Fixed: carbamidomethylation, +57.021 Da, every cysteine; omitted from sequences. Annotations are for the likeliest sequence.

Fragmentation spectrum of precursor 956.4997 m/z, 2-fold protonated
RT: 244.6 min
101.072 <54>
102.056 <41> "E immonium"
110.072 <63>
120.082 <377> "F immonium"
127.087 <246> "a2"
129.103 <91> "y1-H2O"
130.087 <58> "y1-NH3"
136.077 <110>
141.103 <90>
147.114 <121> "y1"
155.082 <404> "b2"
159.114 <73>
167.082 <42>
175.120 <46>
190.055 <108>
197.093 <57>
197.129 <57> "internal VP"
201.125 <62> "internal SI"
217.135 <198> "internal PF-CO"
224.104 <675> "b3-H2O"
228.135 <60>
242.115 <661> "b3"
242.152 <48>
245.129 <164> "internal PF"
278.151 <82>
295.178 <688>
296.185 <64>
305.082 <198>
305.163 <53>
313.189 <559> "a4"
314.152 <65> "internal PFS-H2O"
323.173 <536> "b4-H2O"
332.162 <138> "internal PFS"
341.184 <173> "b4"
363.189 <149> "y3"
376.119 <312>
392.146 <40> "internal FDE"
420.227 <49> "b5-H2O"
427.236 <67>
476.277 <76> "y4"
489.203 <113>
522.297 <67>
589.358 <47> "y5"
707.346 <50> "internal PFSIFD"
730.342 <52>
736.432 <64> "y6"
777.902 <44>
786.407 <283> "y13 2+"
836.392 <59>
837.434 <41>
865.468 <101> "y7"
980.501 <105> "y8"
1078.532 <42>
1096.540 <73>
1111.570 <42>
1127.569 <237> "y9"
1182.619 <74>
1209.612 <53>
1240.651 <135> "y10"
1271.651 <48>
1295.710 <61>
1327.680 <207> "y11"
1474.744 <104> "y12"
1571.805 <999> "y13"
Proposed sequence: GPSVPFSIFDEFLLSEK (very high)
Calculated mass: 1910.9666 Da
Share of listed intensity explained: 71%
Protein: Mitotic checkpoint serine/threonine-protein kinase BUB1 beta (BUB1B, O60566)
Protein positions: 523-539
Order not fixed by the main ion series: G1-P2, S15-E16

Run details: Sample: Homo sapiens. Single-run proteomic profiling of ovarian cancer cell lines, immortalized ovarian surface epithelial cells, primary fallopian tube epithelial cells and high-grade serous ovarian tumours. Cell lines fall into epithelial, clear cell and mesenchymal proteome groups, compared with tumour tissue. The sample: material: cell line; clinical group: cervical cancer; strain: ME180. The proteins underwent trypsin digestion. Fragmentation by HCD.